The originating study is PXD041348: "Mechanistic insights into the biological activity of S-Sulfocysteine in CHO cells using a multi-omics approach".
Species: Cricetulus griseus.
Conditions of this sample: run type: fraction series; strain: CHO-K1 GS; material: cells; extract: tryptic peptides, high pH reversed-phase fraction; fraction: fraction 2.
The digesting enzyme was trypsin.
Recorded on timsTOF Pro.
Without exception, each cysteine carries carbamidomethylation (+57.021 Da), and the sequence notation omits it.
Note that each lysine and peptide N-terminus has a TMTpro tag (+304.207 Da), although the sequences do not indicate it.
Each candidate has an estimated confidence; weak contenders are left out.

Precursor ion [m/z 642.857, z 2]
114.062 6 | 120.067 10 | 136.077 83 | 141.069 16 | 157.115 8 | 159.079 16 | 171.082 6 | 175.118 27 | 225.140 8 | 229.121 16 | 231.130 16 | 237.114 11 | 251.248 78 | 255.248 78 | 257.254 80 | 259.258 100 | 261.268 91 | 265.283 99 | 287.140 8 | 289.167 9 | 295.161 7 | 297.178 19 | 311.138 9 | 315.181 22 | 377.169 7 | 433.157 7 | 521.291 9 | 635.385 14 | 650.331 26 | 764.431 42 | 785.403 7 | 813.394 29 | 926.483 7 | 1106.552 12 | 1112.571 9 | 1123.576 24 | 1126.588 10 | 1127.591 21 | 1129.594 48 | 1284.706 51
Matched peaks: 175.118 -> y1 +R | 635.385 -> y5 | 764.431 -> y6 +E | 521.291 -> b2 +TD | 650.331 -> b3 +E | 813.394 -> b4 +Y | 926.483 -> b5 +L | 785.403 -> a4 | 1284.706 -> precursor | 136.077 -> immonium Y
Putative peptide: TDEYLLAR
Conf.: secure, 99%
Mods: only the fixed ones
Elemental formula: C51[13C]7H94N12[15N]2O18
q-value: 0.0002
Observed mass: 1283.699 Da
Order not shown by the fragments: T1-D2, L6-A7